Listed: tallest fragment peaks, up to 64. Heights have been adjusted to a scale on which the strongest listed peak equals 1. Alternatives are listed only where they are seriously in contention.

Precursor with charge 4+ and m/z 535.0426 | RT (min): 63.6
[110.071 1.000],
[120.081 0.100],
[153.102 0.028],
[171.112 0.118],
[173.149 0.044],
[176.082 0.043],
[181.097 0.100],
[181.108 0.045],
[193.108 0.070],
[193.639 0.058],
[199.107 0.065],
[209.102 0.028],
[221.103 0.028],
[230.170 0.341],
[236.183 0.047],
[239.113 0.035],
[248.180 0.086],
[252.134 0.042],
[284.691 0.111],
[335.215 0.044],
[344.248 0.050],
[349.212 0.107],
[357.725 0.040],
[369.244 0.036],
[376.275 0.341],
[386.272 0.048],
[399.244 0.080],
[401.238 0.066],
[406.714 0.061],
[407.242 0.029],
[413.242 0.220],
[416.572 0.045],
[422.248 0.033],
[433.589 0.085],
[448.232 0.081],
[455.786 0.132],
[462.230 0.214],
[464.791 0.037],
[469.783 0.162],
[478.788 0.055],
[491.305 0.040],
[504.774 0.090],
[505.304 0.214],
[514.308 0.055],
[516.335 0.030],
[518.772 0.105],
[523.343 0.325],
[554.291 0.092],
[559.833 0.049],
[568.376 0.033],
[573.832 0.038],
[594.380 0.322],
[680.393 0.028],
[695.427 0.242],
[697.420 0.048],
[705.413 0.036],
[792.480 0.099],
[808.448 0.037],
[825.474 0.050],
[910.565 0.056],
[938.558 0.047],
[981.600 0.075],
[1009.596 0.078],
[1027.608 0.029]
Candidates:
* (tmt)-RLS(ph)EQLAHTPTAFK(tmt) (prob. 0.99)
Molecular formula: C87[13C]8H156N23[15N]2O28P
Calculated monoisotopic mass: 2136.1498 Da
Precursor mass error: -4.0 ppm
Bond coverage: 9 of 13
Source protein: Phosphatidylinositol 4-kinase beta (PI4KB, Q9UBF8)
Precursor neutral mass: 2136.141 Da
Order not fixed by the main ion series: L2-Q5, H8-T9
Assigned peaks:
| m/z | ion |
|---|---|
| 110.071 | H immonium |
| 120.081 | F immonium |
| 171.112 | internal TP-CO |
| 181.097 | internal TP-H2O |
| 181.108 | internal AH-CO |
| 193.639 | b1^2+ |
| 199.107 | internal TP |
| 209.102 | internal AH |
| 221.103 | internal HT-H2O |
| 230.170 | intact tag |
| 239.113 | internal HT |
| 284.691 | b3-H3PO4^2+ |
| 349.212 | b4-H3PO4^2+ |
| 376.275 | y1 |
| 386.272 | b1 |
| 413.242 | b5-H3PO4^2+ |
| 462.230 | b5^2+ |
| 469.783 | b6-H3PO4^2+ |
| 505.304 | b7-H3PO4^2+ |
| 518.772 | b6^2+ |
| 523.343 | y2 |
| 554.291 | b7^2+ |
| 568.376 | b3-H3PO4 |
| 573.832 | b8-H3PO4^2+ |
| 594.380 | y3 |
| 695.427 | y4 |
| 697.420 | b4-H3PO4 |
| 792.480 | y5 |
| 825.474 | b5-H3PO4 |
| 938.558 | b6-H3PO4 |
| 1009.596 | b7-H3PO4 |

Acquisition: The sample analysed here came from Homo sapiens. Proteolysis: trypsin. Instrument: Q Exactive.